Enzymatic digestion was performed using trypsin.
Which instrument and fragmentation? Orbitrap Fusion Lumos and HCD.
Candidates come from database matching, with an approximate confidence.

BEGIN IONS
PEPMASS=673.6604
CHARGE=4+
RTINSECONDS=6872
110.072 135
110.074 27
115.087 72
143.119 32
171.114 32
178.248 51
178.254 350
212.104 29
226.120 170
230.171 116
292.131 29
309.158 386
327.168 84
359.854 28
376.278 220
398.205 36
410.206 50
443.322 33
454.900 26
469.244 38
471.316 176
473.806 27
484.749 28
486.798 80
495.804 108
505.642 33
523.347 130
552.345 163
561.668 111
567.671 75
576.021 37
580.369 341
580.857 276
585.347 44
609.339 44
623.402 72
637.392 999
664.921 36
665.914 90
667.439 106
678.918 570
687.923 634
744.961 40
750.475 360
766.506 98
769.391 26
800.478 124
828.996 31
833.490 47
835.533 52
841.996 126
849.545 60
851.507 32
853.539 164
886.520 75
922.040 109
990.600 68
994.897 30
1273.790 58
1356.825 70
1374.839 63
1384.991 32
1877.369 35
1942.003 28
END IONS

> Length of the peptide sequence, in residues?
Its length is 23 residues.

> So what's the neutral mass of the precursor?
2690.612 Da, which is the difference m/z − 1.00728 multiplied by 4.

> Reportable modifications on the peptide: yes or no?
Yes, this peptide carries a TMT 6/10/11-plex tag on the N-terminus and a TMT 6/10/11-plex tag on K23.

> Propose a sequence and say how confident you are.
[TMT6plex]-AGIPVVSHLGLTPQTAAVLGGFK[TMT6plex] [confident]

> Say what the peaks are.
* 376.278 = y1
* 523.347 = y2
* 580.369 = y3
* 637.392 = y4
* 750.475 = y5
* 849.545 = y6
* 851.507 = y15++
* 471.316 = b3
* 667.439 = b5
* 766.506 = b6
* 853.539 = b7
* 990.600 = b8
* 495.804 = b8++
* 552.345 = b9++
* 580.857 = b10++
* 1273.790 = b11
* 1374.839 = b12
* 687.923 = b12++
* 800.478 = b14++
* 886.520 = b16++
* 922.040 = b17++
* 835.533 = b7-H2O
* 486.798 = b8-H2O++
* 1356.825 = b12-H2O
* 678.918 = b12-H2O++
* 841.996 = b15-H2O++
* 443.322 = a3
* 143.119 = int(GI-CO)
* 171.114 = int(GI)
* 226.120 = int(PQ)
* 309.158 = int(TPQ-H2O)
* 327.168 = int(TPQ)
* 398.205 = int(PQTA)
* 469.244 = int(PQTAA)
* 110.072 = immonium H
* 230.171 = whole tag

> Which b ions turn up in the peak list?
b3, b5, b6, b7, b8, b9, b10, b11, b12, b14, b16 and b17.